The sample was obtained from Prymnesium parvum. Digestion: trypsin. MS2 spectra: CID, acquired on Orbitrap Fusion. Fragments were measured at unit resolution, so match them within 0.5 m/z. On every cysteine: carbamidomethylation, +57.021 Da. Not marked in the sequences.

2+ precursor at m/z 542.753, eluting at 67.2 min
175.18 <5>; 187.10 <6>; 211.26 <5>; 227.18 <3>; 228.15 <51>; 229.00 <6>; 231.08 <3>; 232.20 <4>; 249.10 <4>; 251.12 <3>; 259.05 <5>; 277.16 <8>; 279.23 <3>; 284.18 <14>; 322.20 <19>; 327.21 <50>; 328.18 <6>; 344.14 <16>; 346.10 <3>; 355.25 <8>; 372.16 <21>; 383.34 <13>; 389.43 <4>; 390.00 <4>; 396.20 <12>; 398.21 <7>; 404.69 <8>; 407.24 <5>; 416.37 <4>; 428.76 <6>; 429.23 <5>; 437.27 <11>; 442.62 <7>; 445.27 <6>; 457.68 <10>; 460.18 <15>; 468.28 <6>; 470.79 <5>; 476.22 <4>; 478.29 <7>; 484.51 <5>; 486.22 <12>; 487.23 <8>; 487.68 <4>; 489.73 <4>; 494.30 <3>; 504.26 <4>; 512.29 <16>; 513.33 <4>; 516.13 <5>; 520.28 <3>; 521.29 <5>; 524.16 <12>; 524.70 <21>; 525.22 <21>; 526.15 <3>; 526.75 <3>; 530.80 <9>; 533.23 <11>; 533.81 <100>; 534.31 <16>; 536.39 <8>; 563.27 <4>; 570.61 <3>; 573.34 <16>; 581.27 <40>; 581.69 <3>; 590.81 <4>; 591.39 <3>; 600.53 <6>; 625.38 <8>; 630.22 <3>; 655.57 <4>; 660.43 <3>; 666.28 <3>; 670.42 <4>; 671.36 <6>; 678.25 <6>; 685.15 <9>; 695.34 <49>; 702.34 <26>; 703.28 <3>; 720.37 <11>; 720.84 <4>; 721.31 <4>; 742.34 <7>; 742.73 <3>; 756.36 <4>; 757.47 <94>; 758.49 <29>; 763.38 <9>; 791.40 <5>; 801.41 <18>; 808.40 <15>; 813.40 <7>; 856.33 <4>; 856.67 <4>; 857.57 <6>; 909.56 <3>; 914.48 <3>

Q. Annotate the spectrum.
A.
  175.18 y1
  249.10 a2
  259.05 b2-H2O
  277.16 b2
  322.20 y2
  372.16 b3-H2O
  404.69 y7++
  437.27 y3
  486.22 b4-H2O
  504.26 b4
  524.16 y4
  533.81 p-H2O++
  563.27 y5-H2O
  581.27 y5
  678.25 y6-NH3
  695.34 y6
  763.38 b7
  791.40 y7-NH3
  808.40 y7

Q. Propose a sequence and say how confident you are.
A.
  EFINGSDFR 0.99

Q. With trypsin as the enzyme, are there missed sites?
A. None.

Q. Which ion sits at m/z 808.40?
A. What appears at m/z 808.40 is y7, namely the last 7 residues (INGSDFR), charge 1+.

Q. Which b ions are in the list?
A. b2, b4 and b7.